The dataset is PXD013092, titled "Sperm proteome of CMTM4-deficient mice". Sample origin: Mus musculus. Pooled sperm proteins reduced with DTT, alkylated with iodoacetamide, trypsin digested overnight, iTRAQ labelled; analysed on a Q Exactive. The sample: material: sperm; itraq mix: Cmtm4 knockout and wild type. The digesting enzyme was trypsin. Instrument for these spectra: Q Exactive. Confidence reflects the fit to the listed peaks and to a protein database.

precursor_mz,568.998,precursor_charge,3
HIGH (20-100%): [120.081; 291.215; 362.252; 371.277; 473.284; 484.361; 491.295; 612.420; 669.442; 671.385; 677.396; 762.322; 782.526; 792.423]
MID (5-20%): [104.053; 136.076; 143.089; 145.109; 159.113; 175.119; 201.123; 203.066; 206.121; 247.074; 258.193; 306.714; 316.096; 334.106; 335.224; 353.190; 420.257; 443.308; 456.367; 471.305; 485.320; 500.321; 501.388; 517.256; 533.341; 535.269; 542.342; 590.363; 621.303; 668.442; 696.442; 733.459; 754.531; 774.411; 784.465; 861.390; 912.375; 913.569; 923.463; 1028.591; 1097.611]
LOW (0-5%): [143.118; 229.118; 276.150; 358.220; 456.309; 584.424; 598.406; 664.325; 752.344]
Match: (+144.10)-LLLQGLMDSVEAK(+144.10) [near certain]
Modifications: an iTRAQ 4-plex tag on the N-terminus and an iTRAQ 4-plex tag on K13
Share of listed intensity explained: 69%
Bond coverage: 12 of 12
Taxon: Mus musculus
Stretches of unproven order: none
Fragment matches:
immonium M	104.053
intact tag	145.109
int. VE-CO	201.123
int. DS	203.066
int. VE	229.118
int. MD	247.074
b1+	258.193
y1+	291.215
int. MDS-H2O	316.096
int. MDS	334.106
y2+	362.252
b2+	371.277
a3+	456.367
y3-H2O+	473.284
b3+	484.361
y3+	491.295
a4+	584.424
y4+	590.363
b4+	612.420
b5+	669.442
y5+	677.396
a6+	754.531
y6-H2O+	774.411
b6+	782.526
y6+	792.423
b7+	913.569
y7+	923.463
b8+	1028.591
b9-H2O+	1097.611